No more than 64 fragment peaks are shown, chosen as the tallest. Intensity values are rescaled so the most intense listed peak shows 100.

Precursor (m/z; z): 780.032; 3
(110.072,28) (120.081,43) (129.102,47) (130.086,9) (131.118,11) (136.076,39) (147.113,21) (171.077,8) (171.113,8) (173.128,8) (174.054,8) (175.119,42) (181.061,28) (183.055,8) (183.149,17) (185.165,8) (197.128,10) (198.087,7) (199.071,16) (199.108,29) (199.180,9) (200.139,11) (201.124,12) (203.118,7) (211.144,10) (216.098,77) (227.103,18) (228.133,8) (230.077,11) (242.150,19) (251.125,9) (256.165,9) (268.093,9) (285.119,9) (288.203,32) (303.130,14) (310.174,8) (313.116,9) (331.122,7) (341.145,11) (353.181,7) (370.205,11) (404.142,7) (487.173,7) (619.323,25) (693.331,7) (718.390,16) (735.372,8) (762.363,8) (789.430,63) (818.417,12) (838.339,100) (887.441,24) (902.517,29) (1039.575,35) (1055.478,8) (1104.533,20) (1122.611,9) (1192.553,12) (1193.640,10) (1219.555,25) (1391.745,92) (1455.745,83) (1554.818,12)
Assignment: SQSSNDTYPTAM(+15.99)HIAVAMELR (confident)
PTMs: oxidation on M12; Molecular formula: C97H156N28O35S2; Backbone bonds with an ion: 10 of 20; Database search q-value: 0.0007; Residues whose order the peaks leave open: S1-Q2, S4-Y8, P9-M12, A17-E19
Fragment ions: 110.072 Imm-H; 136.076 Imm-Y; 175.119 y1; 198.087 b2-H2O; 199.071 b2-NH3; 216.098 b2; 242.150 internal AVA; 285.119 b3-H2O; 288.203 y2; 303.130 b3; 313.116 internal NDT-H2O; 331.122 internal NDT; 404.142 internal SSND; 487.173 b5-NH3; 619.323 y5; 718.390 y6; 789.430 y7; 902.517 y8; 1039.575 y9; 1122.611 y10-CH4SO; 1193.640 y11-CH4SO; 1391.745 y13-CH4SO; 1455.745 y13; 1554.818 y14-CH4SO

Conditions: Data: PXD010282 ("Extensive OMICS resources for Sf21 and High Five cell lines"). The study's record names Spodoptera frugiperda and Trichoplusia ni. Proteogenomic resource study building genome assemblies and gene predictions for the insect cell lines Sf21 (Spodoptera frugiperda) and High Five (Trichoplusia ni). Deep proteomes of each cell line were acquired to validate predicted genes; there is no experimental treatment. Experimental condition: strain: Sf21; material: cells; extract: tryptic peptides, high pH reversed-phase prefractionated; method: MaxQuant Andromeda peak list, HCD FTMS. Digest: trypsin. The software merged each recognised isotope cluster into one peak at charge 1.